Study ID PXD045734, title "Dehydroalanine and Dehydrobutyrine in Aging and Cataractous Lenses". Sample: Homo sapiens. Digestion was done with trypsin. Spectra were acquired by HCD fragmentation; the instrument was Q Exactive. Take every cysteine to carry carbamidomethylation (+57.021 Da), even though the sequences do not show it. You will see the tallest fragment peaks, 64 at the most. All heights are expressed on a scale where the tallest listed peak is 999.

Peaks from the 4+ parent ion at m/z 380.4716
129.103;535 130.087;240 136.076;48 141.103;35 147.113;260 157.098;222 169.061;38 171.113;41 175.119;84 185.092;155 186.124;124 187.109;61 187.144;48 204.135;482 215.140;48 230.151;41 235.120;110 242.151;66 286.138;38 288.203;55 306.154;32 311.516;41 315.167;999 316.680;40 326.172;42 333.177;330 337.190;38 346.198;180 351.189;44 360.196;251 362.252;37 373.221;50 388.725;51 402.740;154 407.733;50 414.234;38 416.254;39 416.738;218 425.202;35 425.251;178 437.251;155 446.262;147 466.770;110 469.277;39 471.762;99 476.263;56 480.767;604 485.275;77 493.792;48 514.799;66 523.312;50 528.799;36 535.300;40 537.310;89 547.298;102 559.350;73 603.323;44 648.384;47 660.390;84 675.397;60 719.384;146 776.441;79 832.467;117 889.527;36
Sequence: SPTKAPHLQLIEGK
Probability correct: 99%
Elemental formula: C68H115N19O20; Theoretical neutral mass: 1517.8566 Da; Mass error: +0.5 ppm; Cleavages seen: 12 of 13; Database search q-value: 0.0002; From protein: Band 4.1-like protein 2 (EPB41L2, O43491); Location: 598-611; Organism: Homo sapiens; Order not shown by the fragments: S1-P2
Labelled peaks:
| m/z | ion |
|---|---|
| 147.113 | y1 |
| 204.135 | y2 |
| 333.177 | y3 |
| 446.262 | y4 |
| 559.350 | y5 |
| 469.277 | y8²⁺ |
| 185.092 | b2 |
| 286.138 | b3 |
| 414.234 | b4 |
| 485.275 | b5 |
| 719.384 | b7 |
| 360.196 | b7²⁺ |
| 832.467 | b8 |
| 416.738 | b8²⁺ |
| 480.767 | b9²⁺ |
| 537.310 | b10²⁺ |
| 129.103 | y1-H2O |
| 130.087 | y1-NH3 |
| 186.124 | y2-H2O |
| 187.109 | y2-NH3 |
| 315.167 | y3-H2O |
| 351.189 | b7-H2O²⁺ |
| 407.733 | b8-H2O²⁺ |
| 471.762 | b9-H2O²⁺ |
| 528.799 | b10-NH3²⁺ |
| 157.098 | a2 |
| 230.151 | internal-TK |
| 235.120 | internal-PH |
| 242.151 | internal-LQ |
| 306.154 | internal-APH |
| 476.263 | internal-PHLQ |